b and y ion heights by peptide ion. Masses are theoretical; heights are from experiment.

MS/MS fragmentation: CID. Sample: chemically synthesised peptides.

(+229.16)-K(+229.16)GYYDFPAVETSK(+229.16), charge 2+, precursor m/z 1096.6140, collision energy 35
376.276  900 = y1
463.308  1100 = y2
564.355  2500 = y3
587.428  2199 = b1
616.839  200 = b6(2+)
644.450  500 = b2
665.366  200 = b7(2+)
693.398  2300 = y4
700.884  800 = b8(2+)
750.419  400 = b9(2+)
774.893  100 = y11(2+)
792.466  1400 = y5
803.404  100 = y12(2+)
807.513  1400 = b3
814.940  200 = b10(2+)
863.504  900 = y6
865.464  200 = b11(2+)
960.556  4899 = y7
970.576  1200 = b4
1085.603  9999 = b5
1107.625  9398 = y8
1222.652  1400 = y9
1232.672  2700 = b6
1329.724  200 = b7
1385.715  1100 = y10
1400.761  900 = b8
1499.830  1500 = b9
1548.778  400 = y11
1605.800  1899 = y12
1628.872  1800 = b10
1729.920  400 = b11
1816.952  300 = b12

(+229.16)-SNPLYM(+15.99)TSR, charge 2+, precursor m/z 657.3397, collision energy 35
262.151  1600 = y2
317.202  3601 = b1
363.199  1400 = y3
393.694  300 = y6(2+)
431.245  9999 = b2
442.221  200 = y7(2+)
499.242  200 = y8(2+)
510.234  700 = y4
528.298  1200 = b3
641.382  8700 = b4
673.297  900 = y5
786.381  700 = y6
804.445  9799 = b5
883.434  6000 = y7
951.481  1999 = b6
997.477  2199 = y8
1052.528  1200 = b7
1139.560  1600 = b8

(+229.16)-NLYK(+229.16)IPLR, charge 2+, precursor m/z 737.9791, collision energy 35
288.203  200 = y2
344.213  5200 = b1
385.256  5200 = y3
428.303  600 = y5(2+)
457.297  4699 = b2
489.313  3798 = b4(2+)
498.340  3999 = y4
509.834  1300 = y6(2+)
545.855  9999 = b5(2+)
566.376  1100 = y7(2+)
594.381  1100 = b6(2+)
620.361  2600 = b3
650.923  6601 = b7(2+)
855.598  4199 = y5
977.618  5800 = b4
1018.661  8900 = y6
1090.703  8197 = b5
1131.745  4299 = y7
1187.755  500 = b6
1300.839  6498 = b7

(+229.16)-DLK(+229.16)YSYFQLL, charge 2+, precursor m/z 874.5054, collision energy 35
345.197  1999 = b1
533.321  300 = b5(2+)
614.853  700 = b6(2+)
688.387  1700 = b7(2+)
752.416  9999 = b8(2+)
808.958  6699 = b9(2+)
815.539  300 = b3
978.602  200 = b4
1065.635  200 = b5
1228.698  400 = b6
1290.729  200 = y8
1375.766  400 = b7
1403.814  2199 = y9

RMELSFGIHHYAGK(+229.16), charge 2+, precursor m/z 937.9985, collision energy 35
288.149  2203 = b2
376.276  678 = y1
504.334  678 = y3
617.308  9999 = b5
629.848  508 = y9(2+)
673.364  339 = y10(2+)
686.335  339 = b11(2+)
721.854  170 = b12(2+)
729.906  1186 = y11(2+)
794.428  339 = y12(2+)
804.457  508 = y5
821.397  170 = b7
859.948  2373 = y13(2+)
1258.689  8813 = y9
1371.663  847 = b11
1458.806  170 = y11
1499.721  339 = b13
1587.848  1864 = y12
1718.889  1526 = y13

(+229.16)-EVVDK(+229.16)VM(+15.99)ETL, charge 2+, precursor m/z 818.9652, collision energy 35
359.213  1899 = b1
458.281  1700 = b2
515.321  1800 = b5(2+)
557.350  1500 = b3
564.855  4399 = b6(2+)
590.328  100 = y8(2+)
608.296  100 = y5
638.373  2099 = b7(2+)
639.862  400 = y9(2+)
672.377  9999 = b4
702.894  6601 = b8(2+)
753.418  5898 = b9(2+)
965.554  4899 = y6
1029.635  500 = b5
1080.581  1100 = y7
1128.703  900 = b6
1179.649  900 = y8
1278.718  900 = y9